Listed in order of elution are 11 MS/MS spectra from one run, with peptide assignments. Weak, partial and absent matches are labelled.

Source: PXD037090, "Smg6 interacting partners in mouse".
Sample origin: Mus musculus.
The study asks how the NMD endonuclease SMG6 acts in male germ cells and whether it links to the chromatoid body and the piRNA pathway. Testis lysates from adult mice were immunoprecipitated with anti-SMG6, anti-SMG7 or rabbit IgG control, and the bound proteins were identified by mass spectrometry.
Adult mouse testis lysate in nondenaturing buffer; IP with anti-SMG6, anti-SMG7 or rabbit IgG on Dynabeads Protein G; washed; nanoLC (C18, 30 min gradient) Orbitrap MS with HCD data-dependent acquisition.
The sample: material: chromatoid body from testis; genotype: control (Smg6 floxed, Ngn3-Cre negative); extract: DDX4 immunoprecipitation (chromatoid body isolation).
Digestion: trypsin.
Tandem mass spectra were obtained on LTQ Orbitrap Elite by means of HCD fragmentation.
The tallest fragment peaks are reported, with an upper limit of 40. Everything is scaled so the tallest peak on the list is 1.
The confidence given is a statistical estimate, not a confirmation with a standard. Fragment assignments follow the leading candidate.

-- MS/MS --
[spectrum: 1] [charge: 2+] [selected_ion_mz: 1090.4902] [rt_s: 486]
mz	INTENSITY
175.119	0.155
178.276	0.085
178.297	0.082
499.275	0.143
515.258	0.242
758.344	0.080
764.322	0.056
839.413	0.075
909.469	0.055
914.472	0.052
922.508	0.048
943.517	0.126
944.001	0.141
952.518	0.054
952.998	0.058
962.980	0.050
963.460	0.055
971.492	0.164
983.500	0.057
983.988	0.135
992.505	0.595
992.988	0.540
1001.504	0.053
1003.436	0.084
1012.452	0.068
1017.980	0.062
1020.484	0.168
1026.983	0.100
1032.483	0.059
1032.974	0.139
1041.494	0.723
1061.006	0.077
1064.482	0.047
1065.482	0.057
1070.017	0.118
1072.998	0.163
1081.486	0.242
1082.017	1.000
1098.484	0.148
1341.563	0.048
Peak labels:
ion	m/z
y(1)	175.12
b(4)	499.28
y(4)	515.26
y(7)	758.34
b(7)	839.41
b(19)++	1003.44
b(10)-H2O	1064.48
b(10)-NH3	1065.48
precursor-H2O++	1081.49
y(10)	1098.48
y(13)	1341.56
Plausible peptides:
* RRADPQDGADPQDGADPQDR, probability 0.90
Theoretical neutral mass: 2178.9638 Da; Intensity explained: 21%; From protein: Germ cell nuclear acidic protein (Gcna, A0A1D9BZF0); Order not fixed by the main ion series: R1-D4, P5-D7, G8-D10, P11-D13, G14-D16, P17-D19

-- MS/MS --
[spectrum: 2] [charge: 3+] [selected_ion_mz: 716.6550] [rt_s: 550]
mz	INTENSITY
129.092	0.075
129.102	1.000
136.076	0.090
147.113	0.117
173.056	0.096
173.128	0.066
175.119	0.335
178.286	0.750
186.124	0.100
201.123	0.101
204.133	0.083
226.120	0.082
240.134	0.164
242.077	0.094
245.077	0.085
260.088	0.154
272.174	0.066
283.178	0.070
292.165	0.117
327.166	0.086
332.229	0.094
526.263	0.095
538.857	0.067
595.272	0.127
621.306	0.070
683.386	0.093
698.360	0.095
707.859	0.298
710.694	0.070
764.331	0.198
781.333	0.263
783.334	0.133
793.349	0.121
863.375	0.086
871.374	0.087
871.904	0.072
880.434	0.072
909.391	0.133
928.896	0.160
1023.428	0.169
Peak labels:
ion	m/z
imm. Y	136.08
y(1)	175.12
y(2)	272.17
b(2)	292.17
y(4)	595.27
y(6)	781.33
y(14)++	871.37
y(7)	909.39
y(15)++	928.90
y(8)	1023.43
Plausible peptides:
* YKDC[+57.0215]VETTKNQGEYC[+57.0215]PR, probability 0.99
Theoretical neutral mass: 2146.9412 Da; Intensity explained: 25%; From protein: Probable helicase senataxin (Setx, A2AKX3); Order not fixed by the main ion series: Y1-K2, C4-K9, G12-E13, Y14-C15

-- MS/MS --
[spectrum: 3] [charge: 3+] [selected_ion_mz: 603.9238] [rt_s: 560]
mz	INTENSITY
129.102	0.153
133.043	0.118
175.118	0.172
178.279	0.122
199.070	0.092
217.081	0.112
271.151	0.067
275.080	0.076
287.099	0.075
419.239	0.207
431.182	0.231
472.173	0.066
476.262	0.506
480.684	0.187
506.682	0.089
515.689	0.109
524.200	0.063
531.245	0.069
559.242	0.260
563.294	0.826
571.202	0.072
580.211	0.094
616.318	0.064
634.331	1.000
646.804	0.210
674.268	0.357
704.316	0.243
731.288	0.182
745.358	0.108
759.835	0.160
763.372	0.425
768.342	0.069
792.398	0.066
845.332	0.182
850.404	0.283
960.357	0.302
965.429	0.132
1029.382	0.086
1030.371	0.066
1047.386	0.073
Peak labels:
ion	m/z
imm. C(cam)	133.04
y(1)	175.12
internal SE-H2O	199.07
internal SE	217.08
b(3)	271.15
internal GGC[+57.0215]	275.08
internal DGN	287.10
y(3)	419.24
b(4)	431.18
b(9)-NH3++	472.17
y(4)	476.26
b(9)++	480.68
b(10)-NH3++	515.69
b(10)++	524.20
a(5)	531.25
b(5)	559.24
y(5)	563.29
b(11)-NH3++	580.21
y(6)-H2O	616.32
y(6)	634.33
b(6)	674.27
b(7)	731.29
y(7)-H2O	745.36
y(7)	763.37
b(8)	845.33
y(8)	850.40
b(9)	960.36
y(9)	965.43
b(10)-H2O	1029.38
b(10)-NH3	1030.37
b(10)	1047.39
Plausible peptides:
* RGGC[+57.0215]QDGNDSEASGPFR, probability 0.99
Theoretical neutral mass: 1808.7496 Da; Intensity explained: 85%; From protein: ATP-dependent RNA helicase DDX4 (Ddx4, Q61496); Order not fixed by the main ion series: R1-G3, P15-F16

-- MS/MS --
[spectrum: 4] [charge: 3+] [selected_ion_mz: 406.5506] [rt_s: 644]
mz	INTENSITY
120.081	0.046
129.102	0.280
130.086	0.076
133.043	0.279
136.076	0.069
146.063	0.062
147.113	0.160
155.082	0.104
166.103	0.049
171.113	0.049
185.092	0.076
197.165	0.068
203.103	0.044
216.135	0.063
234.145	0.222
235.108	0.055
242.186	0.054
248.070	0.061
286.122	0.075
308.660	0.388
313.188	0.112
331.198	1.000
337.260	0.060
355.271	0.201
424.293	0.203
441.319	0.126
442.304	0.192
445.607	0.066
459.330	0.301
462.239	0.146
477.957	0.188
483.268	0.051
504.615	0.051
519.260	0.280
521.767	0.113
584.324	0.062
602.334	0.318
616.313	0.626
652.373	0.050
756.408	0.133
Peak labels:
ion	m/z
y(1)-H2O	129.10
y(1)-NH3	130.09
imm. C(cam)	133.04
y(1)	147.11
internal PG	155.08
y(3)++	166.10
internal PS	185.09
y(2)-H2O	216.14
y(2)	234.15
b(2)	242.19
internal SC[+57.0215]	248.07
internal PGM	286.12
y(6)++	308.66
y(3)-H2O	313.19
y(3)	331.20
b(3)-H2O	337.26
b(3)	355.27
b(4)-H2O	424.29
b(4)	442.30
y(4)	462.24
y(5)	519.26
b(5)-H2O	584.32
b(5)	602.33
y(6)	616.31
b(7)	756.41
Plausible peptides:
* KLISC[+57.0215]PGMPSK, probability 0.99
Theoretical neutral mass: 1216.6308 Da; Intensity explained: 80%; From protein: ATP-dependent RNA helicase DDX4 (Ddx4, Q61496); Order not fixed by the main ion series: K1-L2

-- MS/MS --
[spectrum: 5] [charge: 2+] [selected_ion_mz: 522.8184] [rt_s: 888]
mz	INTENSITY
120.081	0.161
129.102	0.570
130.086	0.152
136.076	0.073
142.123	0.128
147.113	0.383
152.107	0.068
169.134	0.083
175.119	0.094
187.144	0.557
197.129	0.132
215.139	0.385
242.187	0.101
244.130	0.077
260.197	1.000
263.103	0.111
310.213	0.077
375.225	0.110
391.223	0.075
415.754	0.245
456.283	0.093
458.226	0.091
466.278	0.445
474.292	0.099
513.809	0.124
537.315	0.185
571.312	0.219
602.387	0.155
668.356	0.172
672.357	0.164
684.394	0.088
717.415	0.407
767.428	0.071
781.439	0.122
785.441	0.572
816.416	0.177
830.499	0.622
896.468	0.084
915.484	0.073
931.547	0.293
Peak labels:
ion	m/z
y(1)-H2O	129.10
y(1)-NH3	130.09
y(1)	147.11
a(2)	187.14
b(2)-H2O	197.13
b(2)	215.14
y(2)-H2O	242.19
internal DK	244.13
y(2)	260.20
b(3)-H2O	310.21
y(3)	375.23
y(7)++	415.75
y(4)-H2O	456.28
internal DKVD	458.23
y(8)++	466.28
y(4)	474.29
precursor-H2O++	513.81
y(5)	602.39
y(6)	717.42
b(7)-H2O	767.43
b(7)	785.44
y(7)	830.50
y(8)	931.55
Plausible peptides:
* LTLDKVDLK, probability 0.99
Theoretical neutral mass: 1043.6227 Da; Intensity explained: 76%; From protein: Phosphoglycerate kinase 2 (Pgk2, P09041); Order not fixed by the main ion series: none

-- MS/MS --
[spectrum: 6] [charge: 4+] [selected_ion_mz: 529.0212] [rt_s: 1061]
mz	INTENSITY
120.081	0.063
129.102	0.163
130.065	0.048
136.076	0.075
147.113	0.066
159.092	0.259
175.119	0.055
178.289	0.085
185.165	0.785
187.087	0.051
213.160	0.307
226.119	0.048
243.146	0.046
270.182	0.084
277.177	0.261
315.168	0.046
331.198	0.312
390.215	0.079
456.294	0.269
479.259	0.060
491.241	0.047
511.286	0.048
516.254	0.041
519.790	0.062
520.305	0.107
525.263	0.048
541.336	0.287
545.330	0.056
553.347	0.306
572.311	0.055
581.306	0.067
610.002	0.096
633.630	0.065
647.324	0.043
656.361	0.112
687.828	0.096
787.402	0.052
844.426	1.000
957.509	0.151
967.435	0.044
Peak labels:
ion	m/z
imm. F	120.08
imm. Y	136.08
imm. W	159.09
y(1)	175.12
b(2)-NH3	226.12
b(2)	243.15
y(5)++	277.18
b(3)	390.22
y(4)	456.29
y(5)	553.35
b(13)++	687.83
Plausible peptides:
* NKFPGPSHTASYSWPPIAR, probability 0.90
Theoretical neutral mass: 2112.0541 Da; Intensity explained: 26%; From protein: Putative ATP-dependent RNA helicase TDRD12 (Tdrd12, Q9CWU0); Order not fixed by the main ion series: N1-K2, P4-S13, P16-A18

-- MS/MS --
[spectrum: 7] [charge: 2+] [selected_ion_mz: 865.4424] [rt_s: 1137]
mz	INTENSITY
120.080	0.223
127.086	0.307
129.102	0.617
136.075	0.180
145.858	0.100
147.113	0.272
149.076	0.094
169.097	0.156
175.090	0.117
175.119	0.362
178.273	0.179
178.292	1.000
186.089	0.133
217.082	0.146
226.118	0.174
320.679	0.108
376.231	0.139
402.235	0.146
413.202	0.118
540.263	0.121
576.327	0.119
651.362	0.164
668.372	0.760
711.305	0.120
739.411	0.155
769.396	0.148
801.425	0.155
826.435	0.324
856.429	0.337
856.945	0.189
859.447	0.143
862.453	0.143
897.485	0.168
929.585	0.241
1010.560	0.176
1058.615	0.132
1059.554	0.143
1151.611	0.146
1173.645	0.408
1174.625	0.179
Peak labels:
ion	m/z
y(1)-H2O	129.10
y(1)	147.11
b(2)	217.08
b(4)-H2O	413.20
y(6)	668.37
y(7)	739.41
y(8)	826.44
precursor-H2O++	856.43
y(9)	897.49
y(10)	1010.56
Plausible peptides:
* ESLTASMLASAPPQAQK, probability 0.90
Theoretical neutral mass: 1728.8716 Da; Intensity explained: 34%; From protein: Polyadenylate-binding protein (Pabpc6, Q9D4E6); Order not fixed by the main ion series: E1-S2, L3-M7, P12-Q16

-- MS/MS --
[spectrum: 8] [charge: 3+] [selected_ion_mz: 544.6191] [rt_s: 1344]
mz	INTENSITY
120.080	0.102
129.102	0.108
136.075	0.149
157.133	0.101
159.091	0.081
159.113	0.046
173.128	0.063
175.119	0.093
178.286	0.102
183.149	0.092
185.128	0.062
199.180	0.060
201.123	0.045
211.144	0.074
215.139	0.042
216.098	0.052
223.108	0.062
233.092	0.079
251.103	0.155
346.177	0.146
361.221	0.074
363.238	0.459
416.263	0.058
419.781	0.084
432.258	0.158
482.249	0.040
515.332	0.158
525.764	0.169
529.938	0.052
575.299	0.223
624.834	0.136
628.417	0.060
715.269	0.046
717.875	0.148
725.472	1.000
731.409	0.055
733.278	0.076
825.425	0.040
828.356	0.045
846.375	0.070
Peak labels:
ion	m/z
a(2)	157.13
y(1)	175.12
b(2)	185.13
y(3)	361.22
y(4)	432.26
y(7)	731.41
Plausible peptides:
* ALITNIC[+57.0215]DGELASVR, probability 0.90
Theoretical neutral mass: 1630.8349 Da; Intensity explained: 11%; From protein: Tudor domain-containing protein 6 (Tdrd6, P61407); Order not fixed by the main ion series: A1-L2, I3-D8, G9-L11, S13-V14
Further peaks fit a co-eluting peptide: YSIPIVLAGR/2 at m/z 544.83, with b(2) 251.10, y(4) 416.26, y(5) 515.33, y(6) 628.42, y(7) 725.47

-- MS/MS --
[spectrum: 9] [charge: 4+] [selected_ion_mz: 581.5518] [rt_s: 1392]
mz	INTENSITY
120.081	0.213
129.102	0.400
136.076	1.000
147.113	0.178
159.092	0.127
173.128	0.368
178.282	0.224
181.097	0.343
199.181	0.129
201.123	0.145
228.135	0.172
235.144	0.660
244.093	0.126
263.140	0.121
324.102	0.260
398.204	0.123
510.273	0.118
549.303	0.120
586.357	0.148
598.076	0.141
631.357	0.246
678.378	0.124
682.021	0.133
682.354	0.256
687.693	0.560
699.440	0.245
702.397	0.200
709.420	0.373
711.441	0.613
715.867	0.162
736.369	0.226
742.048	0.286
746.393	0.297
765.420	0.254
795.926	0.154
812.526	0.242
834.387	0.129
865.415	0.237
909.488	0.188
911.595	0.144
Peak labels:
ion	m/z
y(1)-H2O	129.10
imm. Y	136.08
y(1)	147.11
a(2)	235.14
b(2)	263.14
y(17)+++	687.69
y(18)+++	742.05
y(12)++	746.39
y(13)++	795.93
y(15)++	909.49
Plausible peptides:
* VYNENLVHMIEHAQKELQK, probability 0.90
Theoretical neutral mass: 2322.1791 Da; Intensity explained: 38%; From protein: Pre-mRNA-splicing factor SPF27 (Bcas2, Q9D287); Order not fixed by the main ion series: N3-E4, N5-L6, H8-Q18

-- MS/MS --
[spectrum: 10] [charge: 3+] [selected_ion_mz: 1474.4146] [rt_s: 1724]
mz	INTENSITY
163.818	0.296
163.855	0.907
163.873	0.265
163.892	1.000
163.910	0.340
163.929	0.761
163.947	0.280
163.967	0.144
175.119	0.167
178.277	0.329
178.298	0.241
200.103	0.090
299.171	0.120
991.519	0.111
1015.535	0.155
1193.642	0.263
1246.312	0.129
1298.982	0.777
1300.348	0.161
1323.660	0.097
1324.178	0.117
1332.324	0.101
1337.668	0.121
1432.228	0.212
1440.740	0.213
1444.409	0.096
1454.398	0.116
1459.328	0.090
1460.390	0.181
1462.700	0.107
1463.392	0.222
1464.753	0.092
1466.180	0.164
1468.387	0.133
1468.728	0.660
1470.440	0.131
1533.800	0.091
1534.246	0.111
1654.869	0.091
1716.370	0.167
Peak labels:
ion	m/z
y(1)	175.12
b(2)	200.10
b(3)	299.17
y(9)	991.52
y(18)++	1015.54
y(21)++	1193.64
b(12)-H2O	1337.67
y(25)-NH3++	1432.23
y(25)++	1440.74
b(25)++	1464.75
precursor-H2O+++	1468.39
precursor-NH3+++	1468.73
y(26)++	1533.80
Plausible peptides:
* AQVLDC[+57.0215]GLQEQLWPHMESLRPRPSVYIPEFIAANQTAR, probability 0.60
* other, probability 0.40

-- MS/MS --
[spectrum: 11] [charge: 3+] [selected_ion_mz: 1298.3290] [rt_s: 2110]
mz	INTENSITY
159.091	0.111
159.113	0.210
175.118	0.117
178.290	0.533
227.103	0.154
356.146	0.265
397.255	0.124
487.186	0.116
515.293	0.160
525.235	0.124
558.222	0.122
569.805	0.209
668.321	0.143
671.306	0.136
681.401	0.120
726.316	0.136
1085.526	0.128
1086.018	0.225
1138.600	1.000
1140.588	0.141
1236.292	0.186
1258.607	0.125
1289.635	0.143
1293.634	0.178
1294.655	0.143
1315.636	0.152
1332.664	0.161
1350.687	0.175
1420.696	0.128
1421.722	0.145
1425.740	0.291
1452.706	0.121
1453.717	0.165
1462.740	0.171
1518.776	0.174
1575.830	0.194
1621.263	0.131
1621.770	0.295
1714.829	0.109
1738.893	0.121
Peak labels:
ion	m/z
a(2)	159.11
internal PEE	356.15
y(3)	397.26
internal PEEM	487.19
internal PEEMA	558.22
y(10)++	569.81
internal PEEMAL	671.31
y(6)	681.40
b(7)-H2O	726.32
y(10)	1138.60
y(33)+++	1236.29
y(23)-NH3++	1289.64
y(13)	1425.74
y(26)-NH3++	1453.72
y(27)++	1518.78
Plausible peptides:
* SVPEEMALLQSLERLDLSNNDISSLPC[+57.0215]SLGNLHLK, probability 0.60
* other, probability 0.40